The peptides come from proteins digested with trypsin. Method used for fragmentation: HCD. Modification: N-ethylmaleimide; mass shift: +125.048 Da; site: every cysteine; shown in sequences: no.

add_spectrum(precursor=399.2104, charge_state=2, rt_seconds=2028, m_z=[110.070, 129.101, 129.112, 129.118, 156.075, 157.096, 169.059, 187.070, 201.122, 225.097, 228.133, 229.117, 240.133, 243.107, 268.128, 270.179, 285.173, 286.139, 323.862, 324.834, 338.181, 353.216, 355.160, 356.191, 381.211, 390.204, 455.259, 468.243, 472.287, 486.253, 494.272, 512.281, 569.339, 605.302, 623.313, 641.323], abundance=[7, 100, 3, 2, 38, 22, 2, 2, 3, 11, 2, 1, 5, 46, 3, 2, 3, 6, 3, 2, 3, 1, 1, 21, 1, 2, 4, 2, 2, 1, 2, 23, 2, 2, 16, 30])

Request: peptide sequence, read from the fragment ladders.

The 2+ precursor ion, m/z 399.2104, has neutral mass 796.406 Da.

y series from the C-terminal end, starting value H2O + H+ (19.018):
y1 156.075: +137.057 = H
y2 243.107: +87.032 = S
y3 356.191: +113.084 = L/I
y4 455.259: +99.068 = V
y5 512.281: +57.022 = G
y6 641.323: +129.042 = E
MH+ minus the last y ion: 156.09 = maybe R, or G + V; order not shown

b ions read from the N-terminal end; the starting point is a proton (1.007):
b? 157.096: +156.089 = maybe R, or G + V; order not shown
b? 286.139: +129.043 = E

Putting the steps together: [gap 156.089]EGVLSH. This is not a full sequence. Each L may be isoleucine.

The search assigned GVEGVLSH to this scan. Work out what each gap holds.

Gap 156.089 -> GV (156.090)
Peptide mass: 796.408 Da (calculated).

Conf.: 99%
Matched peaks:
* 110.070 = imm(H)
* 129.101 = a2
* 156.075 = y1
* 157.096 = b2
* 169.059 = int. EG-H2O
* 187.070 = int. EG
* 201.122 = int. LS
* 225.097 = y2-H2O
* 228.133 = y4²⁺
* 229.117 = int. VE
* 243.107 = y2
* 268.128 = b3-H2O
* 270.179 = int. GVL
* 286.139 = b3
* 338.181 = y3-H2O
* 356.191 = y3
* 390.204 = p-H2O²⁺
* 455.259 = y4
* 494.272 = y5-H2O
* 512.281 = y5
* 623.313 = y6-H2O
* 641.323 = y6